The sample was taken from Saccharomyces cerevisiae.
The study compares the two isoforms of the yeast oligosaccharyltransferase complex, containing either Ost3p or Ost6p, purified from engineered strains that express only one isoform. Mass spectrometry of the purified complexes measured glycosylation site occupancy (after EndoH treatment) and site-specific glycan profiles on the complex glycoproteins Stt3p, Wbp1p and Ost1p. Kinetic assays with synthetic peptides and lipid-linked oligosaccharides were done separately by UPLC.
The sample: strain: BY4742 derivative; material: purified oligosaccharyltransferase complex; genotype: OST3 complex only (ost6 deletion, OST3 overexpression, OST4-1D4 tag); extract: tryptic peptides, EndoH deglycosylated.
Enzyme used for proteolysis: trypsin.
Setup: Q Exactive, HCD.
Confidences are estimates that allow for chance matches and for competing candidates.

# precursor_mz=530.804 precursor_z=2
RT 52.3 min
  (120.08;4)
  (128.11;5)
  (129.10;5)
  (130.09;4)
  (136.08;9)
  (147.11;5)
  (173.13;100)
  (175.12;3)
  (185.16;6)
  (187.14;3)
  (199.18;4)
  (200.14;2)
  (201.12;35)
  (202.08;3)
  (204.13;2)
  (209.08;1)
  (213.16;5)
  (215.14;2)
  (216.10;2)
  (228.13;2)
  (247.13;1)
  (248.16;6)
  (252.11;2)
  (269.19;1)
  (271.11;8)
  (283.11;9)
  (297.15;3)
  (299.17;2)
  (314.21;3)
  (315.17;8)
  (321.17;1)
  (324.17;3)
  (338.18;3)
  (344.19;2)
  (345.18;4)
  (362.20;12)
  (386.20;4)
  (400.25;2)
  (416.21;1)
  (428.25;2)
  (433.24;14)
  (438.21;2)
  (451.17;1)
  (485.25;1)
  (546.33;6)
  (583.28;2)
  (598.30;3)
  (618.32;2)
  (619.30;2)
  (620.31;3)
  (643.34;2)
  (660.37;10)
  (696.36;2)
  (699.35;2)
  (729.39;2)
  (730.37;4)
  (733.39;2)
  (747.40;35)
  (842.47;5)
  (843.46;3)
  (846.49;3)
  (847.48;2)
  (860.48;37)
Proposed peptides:
1. SILSNLANTK (0.99)
Formula: C45H81N13O16
Calculated mass: 1059.5924 Da
Intensity explained: 76%
Cleavages seen: 8 of 9
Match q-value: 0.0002
Organism: Saccharomyces cerevisiae
Neutral mass: 1059.593 Da
What each peak is: {"y1-H2O": 129.10, "y1-NH3": 130.09, "y1": 147.11, "a2": 173.13, "NL-CO internal": 200.14, "b2": 201.12, "SN internal": 202.08, "NT internal": 216.10, "NL internal": 228.13, "y2": 248.16, "LSN-H2O internal": 297.15, "NLA internal": 299.17, "b3": 314.21, "LSN internal": 315.17, "y3-H2O": 344.19, "y3-NH3": 345.18, "y3": 362.20, "SNLA internal": 386.20, "y4-NH3": 416.21, "ILSN internal": 428.25, "y4": 433.24, "y5": 546.33, "y6-NH3": 643.34, "y6": 660.37, "y7-H2O": 729.39, "y7-NH3": 730.37, "y7": 747.40, "y8-H2O": 842.47, "y8-NH3": 843.46, "y8": 860.48}